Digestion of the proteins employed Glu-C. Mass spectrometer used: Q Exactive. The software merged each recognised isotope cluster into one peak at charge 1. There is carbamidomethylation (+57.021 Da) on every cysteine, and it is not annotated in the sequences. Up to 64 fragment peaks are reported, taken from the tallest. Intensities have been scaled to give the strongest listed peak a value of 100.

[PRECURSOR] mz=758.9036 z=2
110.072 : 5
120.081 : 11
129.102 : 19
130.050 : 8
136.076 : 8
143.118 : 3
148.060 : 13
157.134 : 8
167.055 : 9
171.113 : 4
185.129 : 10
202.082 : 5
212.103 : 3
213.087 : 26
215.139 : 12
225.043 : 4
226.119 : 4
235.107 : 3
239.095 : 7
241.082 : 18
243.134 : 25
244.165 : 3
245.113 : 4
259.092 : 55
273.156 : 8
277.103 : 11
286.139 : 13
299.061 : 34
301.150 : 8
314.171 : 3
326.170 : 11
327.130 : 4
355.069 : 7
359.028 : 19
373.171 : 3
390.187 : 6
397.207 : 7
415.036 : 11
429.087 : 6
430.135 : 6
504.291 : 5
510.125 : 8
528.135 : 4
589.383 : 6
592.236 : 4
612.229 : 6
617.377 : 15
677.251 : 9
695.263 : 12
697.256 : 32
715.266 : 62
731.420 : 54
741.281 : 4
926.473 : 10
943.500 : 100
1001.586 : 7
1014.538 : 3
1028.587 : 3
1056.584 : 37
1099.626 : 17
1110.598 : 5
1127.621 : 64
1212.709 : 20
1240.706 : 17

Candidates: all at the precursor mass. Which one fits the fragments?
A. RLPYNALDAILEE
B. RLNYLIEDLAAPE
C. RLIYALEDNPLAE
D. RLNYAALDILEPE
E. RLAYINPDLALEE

It is E, RLAYINPDLALEE. How many b and y ions match? 7 for A, 2 for B, 2 for C, 2 for D and 10 for E.

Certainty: 0.99
Identified fragments: y1-H2O 130.050, Y immonium 136.076, y1 148.060, LA-CO internal 157.134, LA internal 185.129, NP internal 212.103, PD internal 213.087, LE-CO internal 215.139, AY internal 235.107, LE internal 243.134, y2-H2O 259.092, y2 277.103, ALE internal 314.171, PDL internal 326.170, NPD internal 327.130, y3 390.187, PDLA internal 397.207, b4 504.291, a5 589.383, b5 617.377, b6 731.420, b8-NH3 926.473, b8 943.500, a9 1028.587, b9 1056.584, a10 1099.626, b10-NH3 1110.598, b10 1127.621, a11 1212.709, b11 1240.706